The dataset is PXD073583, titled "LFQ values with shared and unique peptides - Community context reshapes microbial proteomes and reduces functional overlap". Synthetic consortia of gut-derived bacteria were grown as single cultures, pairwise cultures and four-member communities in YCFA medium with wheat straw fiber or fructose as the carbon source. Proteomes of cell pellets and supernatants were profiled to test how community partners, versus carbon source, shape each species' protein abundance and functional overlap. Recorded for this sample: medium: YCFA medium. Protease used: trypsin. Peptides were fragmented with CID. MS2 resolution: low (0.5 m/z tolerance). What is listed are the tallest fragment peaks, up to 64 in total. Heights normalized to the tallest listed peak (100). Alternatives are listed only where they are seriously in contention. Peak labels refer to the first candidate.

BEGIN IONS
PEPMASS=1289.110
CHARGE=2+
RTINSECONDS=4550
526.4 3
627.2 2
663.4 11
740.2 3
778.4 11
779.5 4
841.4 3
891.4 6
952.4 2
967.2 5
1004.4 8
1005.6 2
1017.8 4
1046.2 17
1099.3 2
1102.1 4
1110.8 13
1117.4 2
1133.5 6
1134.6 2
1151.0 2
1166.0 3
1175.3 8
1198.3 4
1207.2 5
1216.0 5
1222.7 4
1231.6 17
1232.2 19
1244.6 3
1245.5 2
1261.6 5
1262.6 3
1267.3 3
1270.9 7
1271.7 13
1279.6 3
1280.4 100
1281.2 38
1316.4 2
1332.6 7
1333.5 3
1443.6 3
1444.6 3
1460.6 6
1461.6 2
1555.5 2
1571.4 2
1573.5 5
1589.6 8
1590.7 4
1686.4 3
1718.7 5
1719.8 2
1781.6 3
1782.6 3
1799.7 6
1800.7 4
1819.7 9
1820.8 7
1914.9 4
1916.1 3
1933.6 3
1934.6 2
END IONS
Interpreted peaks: b6-H2O = 627.2; y5 = 663.4; b7-H2O = 740.2; y6 = 778.4; y6 iso1 = 779.5; b8-H2O = 841.4; y7 = 891.4; y8 = 1004.4; y8 iso1 = 1005.6; y18++ = 1046.2; b10-H2O = 1099.3; y19++ = 1110.8; b10 = 1117.4; y9 = 1133.5; y9 iso1 = 1134.6; y20++ = 1175.3; y21++ = 1231.6; y10-NH3 = 1244.6; y10 = 1261.6; y10 iso1 = 1262.6; precursor-H2O++ = 1280.4; b12 = 1316.4; y11 = 1332.6; y11 iso1 = 1333.5; y12-NH3 = 1443.6; b13 = 1444.6; y12 = 1460.6; y12 iso1 = 1461.6; b14-H2O = 1555.5; b14 = 1573.5; y13 = 1589.6; y13 iso1 = 1590.7; y14 = 1718.7; y14 iso1 = 1719.8; b16 = 1799.7; b16 iso1 = 1800.7; y15 = 1819.7; y15 iso1 = 1820.8
Peptide matches:
1. DIEEGTLTEEQAQELIDHFTMK, probability 99%
Modifications: none | Chemical formula: C110H173N27O42S | Theoretical neutral mass: 2576.1952 Da | Matched intensity: 67% | Backbone bonds with an ion: 15 of 21 | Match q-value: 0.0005 | Protein's organism: Butyrivibrio fibrisolvens | Observed mass: 2576.205 Da | Stretches of unproven order: G5-L7, H18-K22